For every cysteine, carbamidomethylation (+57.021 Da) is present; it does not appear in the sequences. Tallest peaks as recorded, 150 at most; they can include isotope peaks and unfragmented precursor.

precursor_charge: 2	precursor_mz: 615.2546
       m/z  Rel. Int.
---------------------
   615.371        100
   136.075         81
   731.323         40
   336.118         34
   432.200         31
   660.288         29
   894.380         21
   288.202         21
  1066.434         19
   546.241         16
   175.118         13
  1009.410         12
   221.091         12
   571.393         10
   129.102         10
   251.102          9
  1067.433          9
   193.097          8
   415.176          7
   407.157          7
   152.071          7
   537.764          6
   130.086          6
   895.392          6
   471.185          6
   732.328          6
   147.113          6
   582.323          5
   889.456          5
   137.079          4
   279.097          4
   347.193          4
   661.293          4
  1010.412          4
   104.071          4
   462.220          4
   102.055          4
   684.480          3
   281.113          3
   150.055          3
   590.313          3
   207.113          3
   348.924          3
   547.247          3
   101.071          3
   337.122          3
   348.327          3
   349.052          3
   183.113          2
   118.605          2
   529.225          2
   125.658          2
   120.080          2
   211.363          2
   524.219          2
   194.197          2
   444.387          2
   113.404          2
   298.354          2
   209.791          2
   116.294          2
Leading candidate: YGDYANNPCR
Est. probability: 99%
Mods: only the fixed ones
Observed mass: 1228.495 Da
Order not shown by the fragments: P8-C9
Ions assigned:
* 175.118 = y1
* 432.200 = y3
* 546.241 = y4
* 660.288 = y5
* 731.323 = y6
* 894.380 = y7
* 1009.410 = y8
* 1066.434 = y9
* 221.091 = b2
* 336.118 = b3
* 415.176 = y3-NH3
* 193.097 = a2
* 251.102 = int(DY-CO)
* 279.097 = int(DY)
* 407.157 = int(GDYA)
* 136.075 = Imm-Y
* 137.079 = Imm-Y 13C
* 337.122 = b3 13C
* 547.247 = y4 13C
* 661.293 = y5 13C
* 732.328 = y6 13C
* 1010.412 = y8 13C
* 1067.433 = y9 13C

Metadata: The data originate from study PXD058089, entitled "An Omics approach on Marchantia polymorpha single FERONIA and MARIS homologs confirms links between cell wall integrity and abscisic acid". The origin of the sample is Marchantia polymorpha. Conditions of this sample: run type: fraction series; material: thallus with rhizoids; pooled conditions: Tak-1, Tak-2, Mpfer-1, Mpmri-1; extract: strong cation exchange fractionation; fraction: SCX fraction 6. Proteins were proteolysed with trypsin. Data were collected with HCD fragmentation on Q Exactive Plus.